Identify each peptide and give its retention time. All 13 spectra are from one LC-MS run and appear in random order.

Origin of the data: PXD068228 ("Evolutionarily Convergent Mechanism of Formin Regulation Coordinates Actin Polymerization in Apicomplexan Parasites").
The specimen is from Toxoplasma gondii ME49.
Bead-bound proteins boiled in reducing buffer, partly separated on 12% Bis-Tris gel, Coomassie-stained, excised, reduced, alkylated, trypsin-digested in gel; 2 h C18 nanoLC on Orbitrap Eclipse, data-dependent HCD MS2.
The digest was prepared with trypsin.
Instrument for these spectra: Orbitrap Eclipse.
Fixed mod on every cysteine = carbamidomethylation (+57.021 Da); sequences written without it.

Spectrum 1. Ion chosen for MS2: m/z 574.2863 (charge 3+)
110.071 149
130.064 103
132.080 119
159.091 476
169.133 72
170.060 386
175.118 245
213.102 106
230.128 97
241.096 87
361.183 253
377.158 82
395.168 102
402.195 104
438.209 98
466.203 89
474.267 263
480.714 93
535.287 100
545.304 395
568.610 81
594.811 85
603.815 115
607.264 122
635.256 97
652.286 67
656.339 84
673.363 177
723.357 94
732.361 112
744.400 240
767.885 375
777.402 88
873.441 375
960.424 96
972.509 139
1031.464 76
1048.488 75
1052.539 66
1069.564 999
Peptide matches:
1) WAEQHPVEAQAIADR | secure, 99%
Ion assignments:
175.118	y1
361.183	y3
474.267	y4
545.304	y5
673.363	y6
744.400	y7
873.441	y8
972.509	y9
1069.564	y10
535.287	y10++
603.815	y11++
732.361	y13++
767.885	y14++
652.286	b5
1048.488	b9
656.339	y6-NH3
1052.539	y10-NH3
594.811	y11-H2O++
723.357	y13-H2O++
635.256	b5-NH3
960.424	b8-NH3
480.714	b8-NH3++
1031.464	b9-NH3
230.128	a2
568.610	p-NH3+++
377.158	internal EQH-H2O
395.168	internal EQH
466.203	internal AEQH
110.071	imm. H
159.091	imm. W
Retention time: 39.3 min

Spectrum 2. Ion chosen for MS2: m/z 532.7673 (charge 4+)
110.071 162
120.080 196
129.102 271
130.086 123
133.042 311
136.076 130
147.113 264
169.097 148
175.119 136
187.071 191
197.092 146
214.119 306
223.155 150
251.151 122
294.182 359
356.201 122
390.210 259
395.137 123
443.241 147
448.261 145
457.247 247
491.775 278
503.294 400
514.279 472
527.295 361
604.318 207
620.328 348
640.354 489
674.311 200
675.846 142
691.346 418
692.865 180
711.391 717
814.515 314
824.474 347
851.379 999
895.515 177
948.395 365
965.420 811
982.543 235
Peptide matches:
1) KAWGACSQGEASALAHLSQR | secure, 99%
Ion assignments:
175.119	y1
390.210	y3
503.294	y4
640.354	y5
711.391	y6
356.201	y6++
824.474	y7
895.515	y8
448.261	y8++
982.543	y9
491.775	y9++
527.295	y10++
620.328	y12++
443.241	b4
514.279	b5
674.311	b6
675.846	y13-NH3++
187.071	internal GE
223.155	internal HL-CO
251.151	internal HL
110.071	imm. H
133.042	imm. C(cam)
Retention time: 48.2 min

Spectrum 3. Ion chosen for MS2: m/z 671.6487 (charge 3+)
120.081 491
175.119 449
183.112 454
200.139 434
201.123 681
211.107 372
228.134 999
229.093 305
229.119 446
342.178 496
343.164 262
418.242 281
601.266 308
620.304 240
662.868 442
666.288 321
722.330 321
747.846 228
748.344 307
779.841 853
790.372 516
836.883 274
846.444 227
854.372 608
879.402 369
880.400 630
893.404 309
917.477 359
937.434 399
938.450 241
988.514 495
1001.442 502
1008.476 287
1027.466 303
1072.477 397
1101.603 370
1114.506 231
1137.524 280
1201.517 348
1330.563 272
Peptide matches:
1) LNNIDLEEAFSM[Oxidation]SDKDR | secure, 99%
Ion assignments:
175.119	y1
418.242	y3
620.304	y5
854.372	y7
1001.442	y8
1072.477	y9
1201.517	y10
601.266	y10++
1330.563	y11
722.330	y12++
779.841	y13++
893.404	y15++
228.134	b2
342.178	b3
790.372	y7-CH4SO
937.434	y8-CH4SO
1008.476	y9-CH4SO
1137.524	y10-CH4SO
747.846	y13-CH4SO++
211.107	b2-NH3
200.139	a2
201.123	internal ID-CO
229.093	internal NN
229.119	internal ID
343.164	internal NID
120.081	imm. F
748.344	y13-CH4SO++ isotope
Retention time: 70.3 min

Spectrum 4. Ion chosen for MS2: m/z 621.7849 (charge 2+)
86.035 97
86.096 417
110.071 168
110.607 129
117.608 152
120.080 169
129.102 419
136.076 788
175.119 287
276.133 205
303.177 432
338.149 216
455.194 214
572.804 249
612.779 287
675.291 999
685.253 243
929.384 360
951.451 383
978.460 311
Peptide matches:
1) QYYIPCDQR | secure, 99%
Ion assignments:
175.119	y1
303.177	y2
675.291	y5
338.149	y5++
455.194	b3
612.779	p-H2O++
86.096	imm. L/I
136.076	imm. Y
Retention time: 36.4 min

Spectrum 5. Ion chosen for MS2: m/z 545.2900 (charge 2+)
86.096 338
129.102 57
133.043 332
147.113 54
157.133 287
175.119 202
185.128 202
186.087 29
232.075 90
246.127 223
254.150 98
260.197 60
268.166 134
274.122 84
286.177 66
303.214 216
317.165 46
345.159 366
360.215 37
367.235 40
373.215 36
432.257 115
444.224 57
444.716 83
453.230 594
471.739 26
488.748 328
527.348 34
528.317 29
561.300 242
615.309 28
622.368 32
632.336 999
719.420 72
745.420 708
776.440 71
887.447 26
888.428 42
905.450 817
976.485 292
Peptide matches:
1) LACLAEEKR | secure, 99%
Ion assignments:
175.119	y1
303.214	y2
432.257	y3
561.300	y4
632.336	y5
745.420	y6
373.215	y6++
905.450	y7
453.230	y7++
976.485	y8
488.748	y8++
185.128	b2
345.159	b3
615.309	y5-NH3
887.447	y7-H2O
888.428	y7-NH3
444.224	y7-H2O++
444.716	y7-NH3++
157.133	a2
317.165	a3
232.075	internal AC
246.127	internal CL-CO
274.122	internal CL
86.096	imm. L/I
133.043	imm. C(cam)
Retention time: 15.8 min

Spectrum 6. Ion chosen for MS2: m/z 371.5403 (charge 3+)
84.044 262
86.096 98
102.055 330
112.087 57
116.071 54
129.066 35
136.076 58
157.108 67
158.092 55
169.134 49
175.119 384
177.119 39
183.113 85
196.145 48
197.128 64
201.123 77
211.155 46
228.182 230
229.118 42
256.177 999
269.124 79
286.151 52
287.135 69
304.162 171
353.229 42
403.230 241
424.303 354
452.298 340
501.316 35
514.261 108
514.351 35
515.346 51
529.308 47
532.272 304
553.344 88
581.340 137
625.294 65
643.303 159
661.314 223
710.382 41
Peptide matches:
1) RVPVEEVER | secure, 99%
Ion assignments:
175.119	y1
304.162	y2
403.230	y3
532.272	y4
661.314	y5
256.177	b2
353.229	b3
177.119	b3++
452.298	b4
581.340	b5
710.382	b6
157.108	y1-H2O
158.092	y1-NH3
286.151	y2-H2O
287.135	y2-NH3
514.261	y4-H2O
643.303	y5-H2O
228.182	a2
424.303	a4
553.344	a5
169.134	internal VP-CO
197.128	internal VP
201.123	internal VE-CO
229.118	internal VE
84.044	imm. E-H2O
102.055	imm. E
112.087	imm. R-NH3
Retention time: 17.9 min

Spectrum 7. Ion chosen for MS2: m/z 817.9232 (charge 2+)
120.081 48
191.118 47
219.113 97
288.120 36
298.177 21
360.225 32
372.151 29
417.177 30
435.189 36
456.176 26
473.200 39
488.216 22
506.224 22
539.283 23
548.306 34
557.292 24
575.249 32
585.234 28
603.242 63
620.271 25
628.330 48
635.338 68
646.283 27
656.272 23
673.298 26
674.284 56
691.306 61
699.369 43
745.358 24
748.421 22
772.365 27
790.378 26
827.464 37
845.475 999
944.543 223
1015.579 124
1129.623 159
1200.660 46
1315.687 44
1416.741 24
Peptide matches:
1) FATDANAVPISSTAAAK | secure, 99%
Ion assignments:
360.225	y4
548.306	y6
635.338	y7
748.421	y8
845.475	y9
944.543	y10
1015.579	y11
1129.623	y12
1200.660	y13
1315.687	y14
1416.741	y15
219.113	b2
435.189	b4
506.224	b5
620.271	b6
691.306	b7
790.378	b8
827.464	y9-H2O
417.177	b4-H2O
488.216	b5-H2O
603.242	b6-NH3
673.298	b7-H2O
674.284	b7-NH3
772.365	b8-H2O
191.118	a2
288.120	internal ATD
298.177	internal PIS
372.151	internal DANA
557.292	internal PISSTA
120.081	imm. F
Retention time: 51.4 min

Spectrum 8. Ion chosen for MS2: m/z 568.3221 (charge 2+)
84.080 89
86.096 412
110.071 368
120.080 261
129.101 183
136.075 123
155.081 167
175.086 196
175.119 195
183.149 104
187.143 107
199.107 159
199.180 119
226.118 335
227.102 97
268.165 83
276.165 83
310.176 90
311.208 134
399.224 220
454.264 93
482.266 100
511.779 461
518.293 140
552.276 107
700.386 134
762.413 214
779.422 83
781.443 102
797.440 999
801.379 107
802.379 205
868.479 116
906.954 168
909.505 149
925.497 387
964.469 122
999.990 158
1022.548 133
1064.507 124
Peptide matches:
1) LPGAPPVDLEK | secure, 99%
Ion assignments:
700.386	y6
797.440	y7
399.224	y7++
868.479	y8
925.497	y9
1022.548	y10
511.779	y10++
268.165	b3
129.101	y1-H2O
779.422	y7-H2O
183.149	a2
155.081	internal PG
226.118	internal PGA
84.080	imm. K-NH3
86.096	imm. L/I
Retention time: 55.5 min

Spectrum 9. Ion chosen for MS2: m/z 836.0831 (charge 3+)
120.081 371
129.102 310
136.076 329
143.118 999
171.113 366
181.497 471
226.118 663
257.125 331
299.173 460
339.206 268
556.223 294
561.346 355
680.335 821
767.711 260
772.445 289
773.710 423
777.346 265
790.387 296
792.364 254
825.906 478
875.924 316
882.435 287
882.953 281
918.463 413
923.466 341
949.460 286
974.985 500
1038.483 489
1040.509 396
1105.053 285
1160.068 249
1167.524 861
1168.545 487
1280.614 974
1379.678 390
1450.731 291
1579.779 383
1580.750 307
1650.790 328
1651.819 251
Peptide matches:
1) GIQQMNALAEAVIEDKDGEYVGR | secure, 99%
Ion assignments:
680.335	y6
923.466	y8
1038.483	y9
1167.524	y10
1280.614	y11
1379.678	y12
1450.731	y13
1579.779	y14
790.387	y14++
1650.790	y15
825.906	y15++
882.435	y16++
974.985	y18++
1040.509	y19++
1168.545	y21++
171.113	b2
299.173	b3
777.346	y7-H2O
1160.068	y21-NH3++
143.118	a2
257.125	internal QQ
136.076	imm. Y
Retention time: 87.6 min

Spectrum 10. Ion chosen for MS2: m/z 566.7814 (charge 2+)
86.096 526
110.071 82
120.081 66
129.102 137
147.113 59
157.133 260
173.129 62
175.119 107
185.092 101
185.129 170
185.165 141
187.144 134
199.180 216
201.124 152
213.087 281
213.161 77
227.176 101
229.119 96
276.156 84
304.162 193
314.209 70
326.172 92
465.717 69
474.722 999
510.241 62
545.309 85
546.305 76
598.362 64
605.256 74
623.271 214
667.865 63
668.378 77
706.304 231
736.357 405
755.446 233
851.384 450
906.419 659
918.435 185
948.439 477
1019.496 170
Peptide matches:
1) IAPDLSMEEK | secure, 99%
Ion assignments:
147.113	y1
276.156	y2
623.271	y5
736.357	y6
851.384	y7
948.439	y8
474.722	y8++
510.241	y9++
185.129	b2
129.102	y1-H2O
605.256	y5-H2O
465.717	y8-H2O++
157.133	a2
173.129	internal LS-CO
185.092	internal PD-CO
201.124	internal LS
213.087	internal PD
229.119	internal DL
326.172	internal PDL
86.096	imm. L/I
Retention time: 43.2 min

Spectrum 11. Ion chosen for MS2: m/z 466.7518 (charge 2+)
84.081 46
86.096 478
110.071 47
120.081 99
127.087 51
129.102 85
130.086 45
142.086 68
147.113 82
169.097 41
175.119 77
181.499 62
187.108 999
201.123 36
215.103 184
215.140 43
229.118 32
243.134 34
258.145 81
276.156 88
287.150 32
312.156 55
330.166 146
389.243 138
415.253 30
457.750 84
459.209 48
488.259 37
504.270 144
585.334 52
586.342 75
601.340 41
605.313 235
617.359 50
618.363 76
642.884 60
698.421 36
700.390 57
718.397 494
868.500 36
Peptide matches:
1) DVLTDLEK | secure, 99%
Ion assignments:
147.113	y1
276.156	y2
389.243	y3
504.270	y4
605.313	y5
718.397	y6
215.103	b2
129.102	y1-H2O
130.086	y1-NH3
258.145	y2-H2O
700.390	y6-H2O
187.108	a2
457.750	p-H2O++
201.123	internal DL-CO
215.140	internal LT
229.118	internal DL
243.134	internal LE
312.156	internal LTD-H2O
330.166	internal LTD
459.209	internal TDLE
84.081	imm. K-NH3
86.096	imm. L/I
Retention time: 60.4 min

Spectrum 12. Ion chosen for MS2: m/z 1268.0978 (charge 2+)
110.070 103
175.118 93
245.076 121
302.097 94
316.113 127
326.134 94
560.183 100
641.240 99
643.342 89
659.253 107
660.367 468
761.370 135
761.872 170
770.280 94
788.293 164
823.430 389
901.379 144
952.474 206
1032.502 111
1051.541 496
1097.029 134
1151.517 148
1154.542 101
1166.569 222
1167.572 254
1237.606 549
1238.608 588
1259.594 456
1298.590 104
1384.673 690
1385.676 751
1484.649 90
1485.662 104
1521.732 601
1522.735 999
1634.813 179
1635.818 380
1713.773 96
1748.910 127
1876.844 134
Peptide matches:
1) EVDEGEELLHFADVEYPTSISR | secure, 99%
Ion assignments:
175.118	y1
660.367	y6
823.430	y7
952.474	y8
1051.541	y9
1166.569	y10
1237.606	y11
1384.673	y12
1521.732	y13
761.370	y13++
1634.813	y14
659.253	b6
788.293	b7
901.379	b8
1151.517	b10
1298.590	b11
1484.649	b13
643.342	y6-NH3
326.134	b3-H2O
641.240	b6-H2O
770.280	b7-H2O
1259.594	p-NH3++
245.076	internal DE
302.097	internal DEG
316.113	internal EGE
110.070	imm. H
761.872	y13++ isotope
1167.572	y10 isotope
1238.608	y11 isotope
1385.676	y12 isotope
1485.662	b13 isotope
1522.735	y13 isotope
Retention time: 93.6 min

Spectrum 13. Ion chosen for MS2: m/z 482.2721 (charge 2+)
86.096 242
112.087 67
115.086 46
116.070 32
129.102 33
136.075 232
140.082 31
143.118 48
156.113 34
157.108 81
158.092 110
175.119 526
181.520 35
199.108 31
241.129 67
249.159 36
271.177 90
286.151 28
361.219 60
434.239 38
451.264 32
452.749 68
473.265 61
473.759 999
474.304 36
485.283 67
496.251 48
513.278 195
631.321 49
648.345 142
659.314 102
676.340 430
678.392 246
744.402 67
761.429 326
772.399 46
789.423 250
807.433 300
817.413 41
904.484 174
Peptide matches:
1) REGGLYLR | secure, 99%
Ion assignments:
175.119	y1
451.264	y3
678.392	y6
807.433	y7
286.151	b2
513.278	b5
676.340	b6
789.423	b7
157.108	y1-H2O
158.092	y1-NH3
271.177	y2-NH3
434.239	y3-NH3
496.251	b5-NH3
659.314	b6-NH3
772.399	b7-NH3
485.283	a5
648.345	a6
761.429	a7
473.265	p-H2O++
473.759	p-NH3++
86.096	imm. L/I
112.087	imm. R-NH3
136.075	imm. Y
Retention time: 18.7 min